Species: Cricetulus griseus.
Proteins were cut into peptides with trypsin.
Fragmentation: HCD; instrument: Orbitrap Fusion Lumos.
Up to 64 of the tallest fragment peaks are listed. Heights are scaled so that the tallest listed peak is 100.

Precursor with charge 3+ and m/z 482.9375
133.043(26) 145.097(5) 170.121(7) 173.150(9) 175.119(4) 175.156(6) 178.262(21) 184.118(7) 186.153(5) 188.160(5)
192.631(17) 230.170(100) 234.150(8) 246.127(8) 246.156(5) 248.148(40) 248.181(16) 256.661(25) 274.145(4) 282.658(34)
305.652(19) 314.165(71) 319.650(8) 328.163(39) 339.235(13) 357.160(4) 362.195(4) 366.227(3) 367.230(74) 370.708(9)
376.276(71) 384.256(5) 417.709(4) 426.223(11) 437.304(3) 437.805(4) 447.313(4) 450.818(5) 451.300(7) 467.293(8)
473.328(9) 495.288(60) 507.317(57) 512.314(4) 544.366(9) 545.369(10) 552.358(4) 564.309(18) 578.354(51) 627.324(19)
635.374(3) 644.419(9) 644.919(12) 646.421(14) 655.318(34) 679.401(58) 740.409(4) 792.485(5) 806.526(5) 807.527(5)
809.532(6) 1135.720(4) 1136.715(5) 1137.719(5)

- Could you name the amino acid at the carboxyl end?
  It is lysine (K).

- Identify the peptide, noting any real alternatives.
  {"[TMT6plex]-HQC[Carbamidomethyl]ITAMK[TMT6plex]": "99%"}

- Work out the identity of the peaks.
  376.276 y1; 507.317 y2; 578.354 y3; 679.401 y4; 792.485 y5; 367.230 b1; 184.118 b1^2; 495.288 b2; 248.148 b2^2; 655.318 b3; 328.163 b3^2; 319.650 b3-NH3^2; 426.223 b5-H2O^2; 339.235 a1; 467.293 a2; 627.324 a3; 133.043 Imm-C(cam); 230.170 tag ion

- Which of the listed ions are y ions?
  y1, y2, y3, y4 and y5.

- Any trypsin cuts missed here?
  Zero missed sites.

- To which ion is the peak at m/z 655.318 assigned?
  Identity of m/z 655.318: b3 - the first 3 residues (HQC), charge 1+.